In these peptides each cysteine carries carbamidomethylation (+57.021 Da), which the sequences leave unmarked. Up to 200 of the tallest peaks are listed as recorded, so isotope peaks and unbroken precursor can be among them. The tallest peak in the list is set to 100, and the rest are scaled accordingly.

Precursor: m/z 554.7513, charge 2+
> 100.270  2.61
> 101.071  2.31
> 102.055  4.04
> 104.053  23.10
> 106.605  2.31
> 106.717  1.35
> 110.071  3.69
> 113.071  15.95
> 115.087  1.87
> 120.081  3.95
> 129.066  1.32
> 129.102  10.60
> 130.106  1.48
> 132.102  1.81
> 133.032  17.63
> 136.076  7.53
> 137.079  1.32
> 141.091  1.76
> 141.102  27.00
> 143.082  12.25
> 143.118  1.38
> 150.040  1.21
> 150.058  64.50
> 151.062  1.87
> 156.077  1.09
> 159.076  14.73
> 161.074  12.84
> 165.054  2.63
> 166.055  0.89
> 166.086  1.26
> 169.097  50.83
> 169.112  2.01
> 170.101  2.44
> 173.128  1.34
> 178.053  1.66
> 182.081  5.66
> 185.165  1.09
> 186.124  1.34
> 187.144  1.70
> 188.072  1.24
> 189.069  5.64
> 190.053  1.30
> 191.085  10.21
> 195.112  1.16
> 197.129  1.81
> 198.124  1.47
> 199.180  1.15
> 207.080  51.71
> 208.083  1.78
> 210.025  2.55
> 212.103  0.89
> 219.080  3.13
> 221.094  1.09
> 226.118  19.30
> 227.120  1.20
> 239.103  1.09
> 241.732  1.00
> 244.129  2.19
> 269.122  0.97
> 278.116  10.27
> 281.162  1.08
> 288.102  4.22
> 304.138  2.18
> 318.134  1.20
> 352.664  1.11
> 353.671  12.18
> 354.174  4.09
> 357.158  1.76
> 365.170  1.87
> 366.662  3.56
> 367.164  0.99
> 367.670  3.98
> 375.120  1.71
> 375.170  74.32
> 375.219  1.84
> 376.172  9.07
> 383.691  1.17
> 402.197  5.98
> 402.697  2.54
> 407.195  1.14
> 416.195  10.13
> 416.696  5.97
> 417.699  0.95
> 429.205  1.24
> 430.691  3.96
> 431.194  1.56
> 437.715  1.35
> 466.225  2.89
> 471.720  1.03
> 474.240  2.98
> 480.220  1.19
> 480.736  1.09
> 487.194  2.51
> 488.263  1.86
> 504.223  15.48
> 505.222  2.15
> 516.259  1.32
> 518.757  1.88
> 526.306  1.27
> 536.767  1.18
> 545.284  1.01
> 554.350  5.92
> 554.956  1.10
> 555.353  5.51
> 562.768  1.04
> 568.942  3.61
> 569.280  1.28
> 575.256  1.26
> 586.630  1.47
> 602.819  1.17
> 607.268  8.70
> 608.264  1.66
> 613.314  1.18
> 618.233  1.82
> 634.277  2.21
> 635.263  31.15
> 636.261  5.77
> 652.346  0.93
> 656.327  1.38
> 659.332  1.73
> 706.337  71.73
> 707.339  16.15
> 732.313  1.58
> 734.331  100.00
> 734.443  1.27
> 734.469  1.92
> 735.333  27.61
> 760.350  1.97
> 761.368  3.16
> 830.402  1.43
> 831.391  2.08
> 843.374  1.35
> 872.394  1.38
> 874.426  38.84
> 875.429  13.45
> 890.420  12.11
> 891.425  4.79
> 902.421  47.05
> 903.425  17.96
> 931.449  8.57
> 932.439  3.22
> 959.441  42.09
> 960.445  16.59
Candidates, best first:
  SMERMVPAGM - 99%
Formula: C44H77N13O14S3
Theoretical neutral mass: 1107.4875 Da
Precursor error: +0.5 ppm
From protein: Heterogeneous nuclear ribonucleoprotein M (HNRNPM, P52272)
Position in protein: 528-537
Species: Homo sapiens
Fragment ions: 150.058 is y1, 207.080 is y2, 278.116 is y3, 375.170 is y4, 474.240 is y5, 890.420 is y8, 219.080 is b2, 504.223 is b4, 635.263 is b5, 318.134 is b5²⁺, 734.331 is b6, 367.670 is b6²⁺, 831.391 is b7, 416.195 is b7²⁺, 902.421 is b8, 959.441 is b9, 480.220 is b9²⁺, 189.069 is y2-H2O, 357.158 is y4-H2O, 487.194 is b4-NH3, 618.233 is b5-NH3, 407.195 is b7-H2O²⁺, 191.085 is a2, 607.268 is a5, 706.337 is a6, 874.426 is a8, 931.449 is a9, 101.071 is internal AG-CO, 129.066 is internal AG, 141.102 is internal PA-CO, 169.097 is internal PA, 197.129 is internal VP, 226.118 is internal PAG, 516.259 is internal ERMV, 102.055 is Imm-E, 104.053 is Imm-M, 151.062 is y1 13C, 170.101 is internal PA 13C, 208.083 is y2 13C, 227.120 is internal PAG 13C, 376.172 is y4 13C, 416.696 is b7²⁺ 13C, 505.222 is b4 13C, 636.261 is b5 13C, 707.339 is a6 13C, 735.333 is b6 13C, 875.429 is a8 13C, 891.425 is y8 13C, 903.425 is b8 13C, 960.445 is b9 13C

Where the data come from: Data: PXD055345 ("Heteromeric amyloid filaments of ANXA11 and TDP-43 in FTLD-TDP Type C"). Origin (species): Homo sapiens. Experimental condition: material: prefrontal cortex, sarkosyl-insoluble filament extract; clinical group: FTLD-TDP type C; extract: sarkosyl-insoluble, chymotrypsin digest; fraction: 3. Digestion: chymotrypsin. Peptides were fragmented with HCD and the spectra were recorded on Q Exactive Plus.